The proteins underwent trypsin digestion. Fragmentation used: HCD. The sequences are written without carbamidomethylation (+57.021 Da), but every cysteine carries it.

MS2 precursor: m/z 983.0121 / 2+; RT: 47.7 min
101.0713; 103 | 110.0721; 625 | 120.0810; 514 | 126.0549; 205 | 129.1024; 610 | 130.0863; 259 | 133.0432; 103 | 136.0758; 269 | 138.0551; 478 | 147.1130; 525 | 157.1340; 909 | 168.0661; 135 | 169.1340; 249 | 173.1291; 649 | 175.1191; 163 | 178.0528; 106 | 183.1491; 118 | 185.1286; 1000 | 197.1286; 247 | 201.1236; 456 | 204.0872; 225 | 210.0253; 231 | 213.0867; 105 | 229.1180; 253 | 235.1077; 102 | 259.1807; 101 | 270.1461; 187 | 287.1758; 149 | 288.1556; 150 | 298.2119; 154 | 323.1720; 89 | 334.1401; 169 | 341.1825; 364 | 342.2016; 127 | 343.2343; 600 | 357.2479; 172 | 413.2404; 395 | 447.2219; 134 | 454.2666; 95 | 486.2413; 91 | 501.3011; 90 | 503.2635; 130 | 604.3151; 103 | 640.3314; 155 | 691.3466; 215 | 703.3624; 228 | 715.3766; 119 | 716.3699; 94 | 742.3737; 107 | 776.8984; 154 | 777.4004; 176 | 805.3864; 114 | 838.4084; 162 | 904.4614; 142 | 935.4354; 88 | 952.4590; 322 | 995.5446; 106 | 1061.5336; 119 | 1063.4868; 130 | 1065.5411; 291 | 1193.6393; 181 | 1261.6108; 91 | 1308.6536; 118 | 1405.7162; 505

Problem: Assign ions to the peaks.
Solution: {"y1": 147.1130, "y3": 343.2343, "y4": 503.2635, "y5": 604.3151, "y6": 691.3466, "y7": 838.4084, "y8": 952.4590, "y9": 1065.5411, "y10": 1193.6393, "y11": 1308.6536, "y12": 1405.7162, "y12 2+": 703.3624, "y13 2+": 776.8984, "b2": 185.1286, "b3": 298.2119, "b4": 413.2404, "y1-H2O": 129.1024, "y1-NH3": 130.0863, "y4-NH3": 486.2413, "y8-NH3": 935.4354, "b9-H2O": 995.5446, "a2": 157.1340, "int(PV-CO)": 169.1340, "int(PV)": 197.1286, "int(LD-CO)": 201.1236, "int(PD)": 213.0867, "int(LD)": 229.1180, "int(FS)": 235.1077, "int(PDK)": 341.1825, "int(ILD)": 342.2016, "int(PDKL)": 454.2666, "int(PDKLNF)": 715.3766, "imm(F)": 120.0810, "imm(C(cam))": 133.0432, "y13 2+ iso1": 777.4004}

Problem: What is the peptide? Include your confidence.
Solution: AILDFPDKLNFSTCPVK (very strong, 99%)

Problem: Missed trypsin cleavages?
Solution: 1 left uncut: after K8.

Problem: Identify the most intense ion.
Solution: That's b2 at m/z 185.1286, in other words the first 2 residues (AI), charge 1+.

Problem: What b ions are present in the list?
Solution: b2, b3 and b4.